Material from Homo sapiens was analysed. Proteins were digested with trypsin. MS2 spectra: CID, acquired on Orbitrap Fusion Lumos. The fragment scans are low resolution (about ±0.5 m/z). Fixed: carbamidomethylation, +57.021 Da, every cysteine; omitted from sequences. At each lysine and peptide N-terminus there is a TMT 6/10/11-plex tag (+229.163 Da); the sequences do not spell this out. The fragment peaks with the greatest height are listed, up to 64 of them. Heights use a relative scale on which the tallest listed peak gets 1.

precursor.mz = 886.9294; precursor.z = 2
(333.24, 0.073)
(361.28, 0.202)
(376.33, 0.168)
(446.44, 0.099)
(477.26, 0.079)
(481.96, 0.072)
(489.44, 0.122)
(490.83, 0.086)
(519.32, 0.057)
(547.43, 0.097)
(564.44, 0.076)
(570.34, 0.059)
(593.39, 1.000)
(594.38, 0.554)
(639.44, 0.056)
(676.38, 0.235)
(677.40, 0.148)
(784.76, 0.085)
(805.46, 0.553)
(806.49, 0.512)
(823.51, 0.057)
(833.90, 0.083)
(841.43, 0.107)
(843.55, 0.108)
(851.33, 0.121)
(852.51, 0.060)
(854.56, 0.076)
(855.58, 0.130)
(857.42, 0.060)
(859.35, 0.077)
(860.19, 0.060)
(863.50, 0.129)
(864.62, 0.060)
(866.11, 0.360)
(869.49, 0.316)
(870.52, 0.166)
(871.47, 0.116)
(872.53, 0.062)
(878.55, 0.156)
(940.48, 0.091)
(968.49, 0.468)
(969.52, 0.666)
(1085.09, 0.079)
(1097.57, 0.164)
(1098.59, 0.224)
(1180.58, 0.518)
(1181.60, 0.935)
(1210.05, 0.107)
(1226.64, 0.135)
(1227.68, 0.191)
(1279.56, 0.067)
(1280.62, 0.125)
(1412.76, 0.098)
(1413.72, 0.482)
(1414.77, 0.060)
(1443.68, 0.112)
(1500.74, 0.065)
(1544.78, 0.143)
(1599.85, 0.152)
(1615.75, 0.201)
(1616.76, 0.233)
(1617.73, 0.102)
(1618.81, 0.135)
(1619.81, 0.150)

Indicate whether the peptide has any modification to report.
Modifications to report: none.

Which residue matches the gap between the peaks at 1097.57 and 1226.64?
Here the gap is 129.07, a match for glutamate (E) with its residue mass of 129.04.

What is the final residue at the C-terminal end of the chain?
R = arginine.

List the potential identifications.
MWEEYPDVYGVR (99%)

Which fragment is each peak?
y5 = 593.39, y7 or b4 = 805.46, b7 = 1180.58, y8 or b5 = 968.49, b3 = 676.38, b1 = 361.28, y9 = 1097.57, y10 = 1226.64, y11 = 1412.76, b2 = 547.43, a5 = 940.48, y4-NH3 = 477.26, a1 = 333.24, b8 = 1279.56, a2 = 519.32